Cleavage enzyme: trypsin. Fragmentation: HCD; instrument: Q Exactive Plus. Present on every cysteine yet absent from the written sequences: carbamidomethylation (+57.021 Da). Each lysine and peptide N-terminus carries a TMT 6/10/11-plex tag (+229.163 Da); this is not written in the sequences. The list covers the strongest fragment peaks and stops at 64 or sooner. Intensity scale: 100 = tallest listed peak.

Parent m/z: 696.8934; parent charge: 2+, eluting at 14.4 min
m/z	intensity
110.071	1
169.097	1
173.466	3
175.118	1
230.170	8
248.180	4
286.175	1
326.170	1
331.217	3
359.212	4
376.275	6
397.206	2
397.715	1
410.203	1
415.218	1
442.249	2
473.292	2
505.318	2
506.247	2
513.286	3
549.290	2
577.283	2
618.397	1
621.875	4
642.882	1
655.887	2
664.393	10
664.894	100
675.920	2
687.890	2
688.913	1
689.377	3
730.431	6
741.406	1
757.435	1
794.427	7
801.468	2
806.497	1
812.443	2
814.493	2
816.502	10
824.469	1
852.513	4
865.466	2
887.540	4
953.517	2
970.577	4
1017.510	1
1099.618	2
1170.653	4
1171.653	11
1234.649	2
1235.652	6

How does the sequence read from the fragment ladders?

Precursor m/z 696.8934, charge 2+, neutral mass 1391.772 Da.

Stepping through the y ions from the C-terminus, beginning from water plus a proton (19.018):
y1 376.275: +357.257 = K(+229.16)
y2 505.318: +129.043 = E
y3 618.397: +113.079 = L/I
y5 816.502: +198.105 = a mass that would fit P + T
y6 887.540: +71.038 = A
Last y ion to MH+: 505.24 = a mass that would fit E + M(+15.99), after taking off the terminal +229.16

b ions in order from the N-terminus, measured from a proton (1.007):
b1 359.212: +358.205 = E with the terminal +229.16
b2 506.247: +147.035 = M(+15.99)
b3 577.283: +71.036 = A
b ion 1017.510: +440.227 = an unassigned stretch
How far from the last b ion to MH+ minus water? 357.26 = K(+229.16)

Result: EM(+15.99)A[gap 198.105]LEK, incomplete where a mass is shown. Each L may be isoleucine.

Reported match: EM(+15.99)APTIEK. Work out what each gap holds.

198.105 Da is PT, whose residues add up to 198.100.
Calculated mass 1391.774 Da; observed 1391.772 Da.

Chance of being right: 0.99
Interpreted peaks:
- 376.275: y1
- 505.318: y2
- 618.397: y3
- 816.502: y5
- 887.540: y6
- 359.212: b1
- 506.247: b2
- 577.283: b3
- 1017.510: b7
- 970.577: y7-CH4SO
- 442.249: b2-CH4SO
- 513.286: b3-CH4SO
- 824.469: b6-CH4SO
- 953.517: b7-CH4SO
- 331.217: a1
- 549.290: a3
- 664.894: precursor-CH4SO(2+)
- 687.890: precursor-H2O(2+)
- 230.170: intact tag